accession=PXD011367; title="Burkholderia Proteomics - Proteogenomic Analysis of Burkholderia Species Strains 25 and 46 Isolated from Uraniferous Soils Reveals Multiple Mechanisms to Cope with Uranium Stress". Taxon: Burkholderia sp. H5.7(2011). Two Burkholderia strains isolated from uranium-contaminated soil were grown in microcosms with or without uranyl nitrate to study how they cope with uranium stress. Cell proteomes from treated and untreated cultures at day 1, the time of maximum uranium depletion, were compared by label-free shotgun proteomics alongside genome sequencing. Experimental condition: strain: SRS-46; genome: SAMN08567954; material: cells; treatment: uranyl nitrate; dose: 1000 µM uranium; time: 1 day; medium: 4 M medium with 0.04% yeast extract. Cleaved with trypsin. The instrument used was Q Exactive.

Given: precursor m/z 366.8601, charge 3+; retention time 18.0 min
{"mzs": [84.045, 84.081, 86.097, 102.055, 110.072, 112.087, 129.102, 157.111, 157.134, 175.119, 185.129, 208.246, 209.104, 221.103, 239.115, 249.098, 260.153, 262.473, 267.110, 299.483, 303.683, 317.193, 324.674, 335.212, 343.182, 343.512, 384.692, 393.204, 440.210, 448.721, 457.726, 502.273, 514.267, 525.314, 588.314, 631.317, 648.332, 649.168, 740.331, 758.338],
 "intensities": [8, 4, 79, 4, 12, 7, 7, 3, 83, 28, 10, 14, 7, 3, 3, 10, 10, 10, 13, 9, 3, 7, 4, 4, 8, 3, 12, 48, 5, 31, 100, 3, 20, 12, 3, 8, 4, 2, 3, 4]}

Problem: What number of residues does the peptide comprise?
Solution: 9 residues in total.

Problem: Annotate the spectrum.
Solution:
175.119	y1
260.153	y4 2+
324.674	y5 2+
393.204	y6 2+
262.473	y6 3+
457.726	y7 2+
514.267	y8 2+
343.182	y8 3+
185.129	b2
502.273	y4-NH3
631.317	y5-NH3
384.692	y6-NH3 2+
448.721	y7-H2O 2+
157.134	a2
239.115	EH-CO internal
249.098	EH-H2O internal
267.110	EH internal
84.045	imm(E-H2O)
86.097	imm(L/I)
102.055	imm(E)
110.072	imm(H)
112.087	imm(R-NH3)

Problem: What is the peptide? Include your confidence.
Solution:
1) AIEHESTRR 0.99